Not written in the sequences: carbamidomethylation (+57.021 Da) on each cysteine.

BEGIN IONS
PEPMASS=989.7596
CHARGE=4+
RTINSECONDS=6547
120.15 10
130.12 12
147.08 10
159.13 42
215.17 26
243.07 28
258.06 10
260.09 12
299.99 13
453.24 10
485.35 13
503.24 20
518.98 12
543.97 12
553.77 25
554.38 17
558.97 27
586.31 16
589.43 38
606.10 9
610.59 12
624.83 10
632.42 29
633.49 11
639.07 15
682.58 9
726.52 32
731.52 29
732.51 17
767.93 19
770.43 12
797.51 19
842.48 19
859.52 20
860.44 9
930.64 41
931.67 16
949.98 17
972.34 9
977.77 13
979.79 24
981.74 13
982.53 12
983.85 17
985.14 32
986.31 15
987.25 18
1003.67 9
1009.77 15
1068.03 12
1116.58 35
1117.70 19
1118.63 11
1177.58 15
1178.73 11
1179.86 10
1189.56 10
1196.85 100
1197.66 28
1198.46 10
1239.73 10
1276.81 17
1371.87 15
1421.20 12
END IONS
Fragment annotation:
y1 +K 147.08
y2 +L 260.09
y4 +QD 503.24
y5 +E 632.42
y6 +V 731.52
y7 +Q 859.52
y8 +A 930.64
y9 +W 1116.58
y9^2 558.97
y21^2 1196.85
b2 +EL 243.07
b7 770.43
b11 1189.56
b13^2 +FD 726.52
b26^2 1421.20
b27^3 +W 1009.77
y1-NH3 130.12
y4-H2O 485.35
y7-NH3 842.48
b4-H2O 453.24
a2 215.17
precursor-H2O^4 985.14
immonium F 120.15
immonium W 159.13
y5+i 633.49
y6+i 732.51
y7+i 860.44
y8+i 931.67
y9+i 1117.70
Candidate: ELLDALDGKYAFDLPPSLVHQEFAAVWAQVEQDLK [very strong]
Mods: none
Molecular formula: C183H275N43O55
Calculated monoisotopic mass: 3955.0044 Da
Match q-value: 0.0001
Source protein: Trigger factor (tig, A9W5F4)
Protein's organism: Methylorubrum extorquens
Neutral mass: 3955.009 Da

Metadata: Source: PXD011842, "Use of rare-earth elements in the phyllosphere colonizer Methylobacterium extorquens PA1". The specimen is from Methylorubrum extorquens PA1. Sample conditions: strain: PA1; material: bacterial cells. The digesting enzyme was trypsin. The instrument was Orbitrap Fusion, and the fragmentation method was HCD. Expect fragment mass errors of up to 0.5 m/z.